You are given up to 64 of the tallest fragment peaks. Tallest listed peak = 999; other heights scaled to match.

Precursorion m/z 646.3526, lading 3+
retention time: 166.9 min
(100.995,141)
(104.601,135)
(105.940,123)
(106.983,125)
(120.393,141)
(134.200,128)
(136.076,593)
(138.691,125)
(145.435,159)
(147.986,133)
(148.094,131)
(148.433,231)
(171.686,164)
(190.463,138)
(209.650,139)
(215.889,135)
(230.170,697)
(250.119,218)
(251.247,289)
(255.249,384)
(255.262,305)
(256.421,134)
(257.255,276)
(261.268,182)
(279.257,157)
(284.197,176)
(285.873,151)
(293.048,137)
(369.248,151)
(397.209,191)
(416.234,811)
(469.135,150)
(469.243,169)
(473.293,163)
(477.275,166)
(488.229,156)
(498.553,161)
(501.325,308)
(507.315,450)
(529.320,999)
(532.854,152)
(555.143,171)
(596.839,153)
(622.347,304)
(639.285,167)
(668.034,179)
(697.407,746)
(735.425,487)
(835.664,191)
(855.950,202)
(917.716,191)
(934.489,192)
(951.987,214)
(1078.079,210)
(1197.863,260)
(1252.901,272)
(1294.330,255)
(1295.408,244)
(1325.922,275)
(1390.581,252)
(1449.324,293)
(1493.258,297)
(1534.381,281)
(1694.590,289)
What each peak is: b3 529.320, b2 416.234, b5 697.407, intact tag 230.170, imm. Y 136.076, y4 735.425, y2 507.315, a3 501.325, y3 622.347, internal-PALD 397.209
Ranked matches:
* [TMT6plex]-EGIPALDNYLDK[TMT6plex]M [0.99]
Calculated monoisotopic mass: 1936.0381 Da; Precursor mass error: -1.1 ppm; Cleavages seen: 6 of 12; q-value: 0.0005; Taxon: Mytilus galloprovincialis; Precursor neutral mass: 1936.036 Da

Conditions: Taxon: Mytilus galloprovincialis. Sample details: material: oocytes; multiplexed conditions: seawater control, DMSO 1.5 M, ethylene glycol 1.5 M, each cryoprotectant with flash freezing or monitored slow freezing; fraction: 4. The proteins underwent trypsin digestion. Spectrometer: LTQ Orbitrap Elite.